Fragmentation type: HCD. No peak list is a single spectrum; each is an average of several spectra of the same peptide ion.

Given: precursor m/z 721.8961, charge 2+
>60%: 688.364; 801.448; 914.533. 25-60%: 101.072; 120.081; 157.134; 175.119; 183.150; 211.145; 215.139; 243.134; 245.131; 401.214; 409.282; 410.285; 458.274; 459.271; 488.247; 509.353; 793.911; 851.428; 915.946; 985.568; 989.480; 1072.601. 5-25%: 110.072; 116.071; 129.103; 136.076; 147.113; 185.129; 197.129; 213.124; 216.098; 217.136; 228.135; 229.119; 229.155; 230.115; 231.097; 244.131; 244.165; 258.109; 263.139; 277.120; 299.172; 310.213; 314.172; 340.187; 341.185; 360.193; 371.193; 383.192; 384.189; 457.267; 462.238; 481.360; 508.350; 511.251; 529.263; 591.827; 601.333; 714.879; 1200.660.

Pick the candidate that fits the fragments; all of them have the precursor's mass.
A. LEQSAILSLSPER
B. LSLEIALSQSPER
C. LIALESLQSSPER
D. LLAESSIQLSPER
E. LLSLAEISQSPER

Choice A, LEQSAILSLSPER. The b and y ions that match come to 13 for A, 3 for B, 3 for C, 4 for D and 3 for E.

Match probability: 99%
Peak assignments:
- y(7), 801.448
- y(6), 688.364
- y(8), 914.533
- y(10), 1072.601
- y(4), 488.247
- a(2), 215.139
- Imm-Q, 101.072
- y(9), 985.568
- b(2), 243.134
- y(1), 175.119
- y(3), 401.214
- y(11), 1200.660
- y(5), 601.333
- y(11)-H2O++, 591.827
- b(3), 371.193
- b(5), 529.263
- b(5)-H2O, 511.251
- y(3)-NH3, 384.189